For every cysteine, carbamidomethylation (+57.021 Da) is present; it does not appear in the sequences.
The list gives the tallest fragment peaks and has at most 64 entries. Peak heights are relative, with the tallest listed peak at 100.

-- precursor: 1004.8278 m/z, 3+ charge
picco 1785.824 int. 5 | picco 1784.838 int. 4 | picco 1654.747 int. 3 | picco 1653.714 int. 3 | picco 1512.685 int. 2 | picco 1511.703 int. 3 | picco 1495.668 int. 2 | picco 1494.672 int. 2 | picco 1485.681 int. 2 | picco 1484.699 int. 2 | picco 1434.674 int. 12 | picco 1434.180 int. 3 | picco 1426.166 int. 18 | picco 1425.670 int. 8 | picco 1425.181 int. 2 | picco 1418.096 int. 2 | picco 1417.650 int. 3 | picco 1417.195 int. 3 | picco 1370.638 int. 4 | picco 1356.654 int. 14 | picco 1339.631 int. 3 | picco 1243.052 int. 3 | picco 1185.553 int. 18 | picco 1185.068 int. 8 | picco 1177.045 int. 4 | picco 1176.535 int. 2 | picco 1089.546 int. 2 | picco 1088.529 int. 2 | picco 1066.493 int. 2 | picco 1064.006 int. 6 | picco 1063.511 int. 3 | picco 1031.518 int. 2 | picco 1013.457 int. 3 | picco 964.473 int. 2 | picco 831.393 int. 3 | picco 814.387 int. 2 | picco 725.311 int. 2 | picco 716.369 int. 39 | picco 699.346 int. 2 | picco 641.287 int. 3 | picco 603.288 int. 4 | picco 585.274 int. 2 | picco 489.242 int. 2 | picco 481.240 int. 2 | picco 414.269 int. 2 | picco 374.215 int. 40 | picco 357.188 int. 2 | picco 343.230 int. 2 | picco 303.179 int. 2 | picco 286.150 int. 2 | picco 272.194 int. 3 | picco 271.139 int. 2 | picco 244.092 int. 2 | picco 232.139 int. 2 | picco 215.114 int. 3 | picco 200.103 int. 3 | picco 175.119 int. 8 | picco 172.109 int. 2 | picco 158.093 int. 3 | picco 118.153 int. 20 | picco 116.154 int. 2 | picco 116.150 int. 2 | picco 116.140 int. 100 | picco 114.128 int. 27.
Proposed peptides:
- [+32.0564]-LQAALDNEAGGRPAMEPGNGSLDLGGDAAGR - 90%
Modifications: a deuterated dimethyl label on the N-terminus; Calculated mass: 3011.4669 Da; Error: -1.8 ppm; Backbone bonds with an ion: 16 of 30; From protein: Heterogeneous nuclear ribonucleoprotein U (Hnrnpu, Q8VEK3); Location: 38-68; Taxon: Mus musculus
Peaks accounted for: 118.153 is a1+ | 158.093 is y1-NH3+ | 172.109 is QA-CO internal | 175.119 is y1+ | 200.103 is QA internal | 215.114 is y2-NH3+ | 232.139 is y2+ | 244.092 is NE internal | 271.139 is QAA internal | 286.150 is y3-NH3+ | 303.179 is y3+ | 357.188 is y4-NH3+ | 374.215 is y4+ | 489.242 is y5+ | 585.274 is y7-H2O+ | 603.288 is y7+ | 699.346 is y8-NH3+ | 716.369 is y8+ | 831.393 is y9+ | 1031.518 is y11+ | 1063.511 is y23++ | 1064.006 is y23++ 13C | 1088.529 is y12+ | 1176.535 is y25-NH3++ | 1177.045 is y25-NH3++ 13C | 1185.068 is y25++ | 1185.553 is y13-NH3+ | 1339.631 is y15-NH3+ | 1356.654 is y15+ | 1425.181 is y30-H2O++ | 1425.670 is y30-NH3++ | 1426.166 is y30-NH3++ 13C | 1434.180 is y30++ | 1485.681 is y16+ | 1784.838 is y19+

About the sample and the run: In terms of species, the sample is from Mus musculus. The sample: strain: C57BL/6; material: primary cortical neurons (embryonic, 7 days in vitro); medium: neurobasal medium with B27; extract: N-terminal peptide enrichment (TAILS); fraction: fraction 1. The digestion used trypsin. Fragment spectra were generated by HCD and measured on LTQ Orbitrap.